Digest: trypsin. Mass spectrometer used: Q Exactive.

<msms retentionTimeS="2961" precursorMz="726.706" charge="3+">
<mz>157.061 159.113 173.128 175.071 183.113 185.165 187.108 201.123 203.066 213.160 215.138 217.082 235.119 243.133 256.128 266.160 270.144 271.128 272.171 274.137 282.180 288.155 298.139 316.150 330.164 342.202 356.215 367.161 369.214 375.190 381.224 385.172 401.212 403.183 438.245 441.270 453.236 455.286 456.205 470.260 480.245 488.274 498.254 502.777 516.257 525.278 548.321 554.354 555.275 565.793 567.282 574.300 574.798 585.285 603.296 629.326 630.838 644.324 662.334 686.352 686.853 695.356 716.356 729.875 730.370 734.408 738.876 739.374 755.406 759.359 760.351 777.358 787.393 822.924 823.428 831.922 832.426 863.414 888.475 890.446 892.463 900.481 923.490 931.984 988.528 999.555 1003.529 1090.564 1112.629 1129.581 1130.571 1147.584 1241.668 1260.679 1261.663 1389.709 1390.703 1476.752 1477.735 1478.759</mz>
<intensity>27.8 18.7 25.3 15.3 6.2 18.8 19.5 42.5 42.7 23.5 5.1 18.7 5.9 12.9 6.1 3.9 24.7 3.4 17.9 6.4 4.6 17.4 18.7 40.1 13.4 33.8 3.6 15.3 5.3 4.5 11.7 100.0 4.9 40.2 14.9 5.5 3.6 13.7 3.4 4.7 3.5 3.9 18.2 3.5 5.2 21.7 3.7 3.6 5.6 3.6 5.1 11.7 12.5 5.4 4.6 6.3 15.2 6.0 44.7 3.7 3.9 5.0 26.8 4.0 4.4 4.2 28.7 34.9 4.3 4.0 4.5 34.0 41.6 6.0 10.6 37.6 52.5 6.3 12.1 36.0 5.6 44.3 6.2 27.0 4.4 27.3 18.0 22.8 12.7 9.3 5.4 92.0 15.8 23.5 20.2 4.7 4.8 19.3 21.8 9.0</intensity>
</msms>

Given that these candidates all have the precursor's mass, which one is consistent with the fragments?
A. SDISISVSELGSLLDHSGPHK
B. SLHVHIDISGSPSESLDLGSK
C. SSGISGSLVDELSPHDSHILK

The answer is A.

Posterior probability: 99%
Ions assigned: internal SV-CO (159.113) | internal IS-CO (173.128) | a2 (175.071) | internal IS-H2O (183.113) | internal SV (187.108) | internal IS (201.123) | b2 (203.066) | internal EL-CO (215.138) | internal SE (217.082) | internal PH (235.119) | internal EL (243.133) | internal SVS-H2O (256.128) | y2-H2O (266.160) | internal SVS (274.137) | a3 (288.155) | b3-H2O (298.139) | b3 (316.150) | internal SEL (330.164) | a4 (375.190) | y3 (381.224) | b4-H2O (385.172) | b4 (403.183) | y4 (438.245) | b5-H2O (498.254) | y5 (525.278) | y11-NH3(2+) (565.793) | y11(2+) (574.300) | y11(2+) iso1 (574.798) | b6-H2O (585.285) | b6 (603.296) | y12(2+) (630.838) | y6-H2O (644.324) | y6 (662.334) | y13-H2O(2+) (686.352) | y13-NH3(2+) (686.853) | y13(2+) (695.356) | y14-H2O(2+) (729.875) | y14-NH3(2+) (730.370) | y14(2+) (738.876) | y14(2+) iso1 (739.374) | y7-H2O (759.359) | y7 (777.358) | y16-H2O(2+) (822.924) | y16-H2O(2+) iso1 (823.428) | y16(2+) (831.922) | y16(2+) iso1 (832.426) | y17(2+) (888.475) | y8 (890.446) | y18(2+) (931.984) | y19(2+) (988.528) | y9 (1003.529) | y10 (1090.564) | y11-H2O (1129.581) | y11-NH3 (1130.571) | y11 (1147.584) | y12 (1260.679) | y13 (1389.709) | y13 iso1 (1390.703) | y14 (1476.752)
Likely co-fragmented peptide: VLEIVLASLDEPR (2+), giving b2 (213.160) | y2 (272.171) | b3 (342.202) | y3 (401.212) | b4 (455.286) | b5 (554.354) | y5 (629.326) | y6 (716.356) | y7 (787.393) | y8 (900.481) | y10 (1112.629) | y11 (1241.668)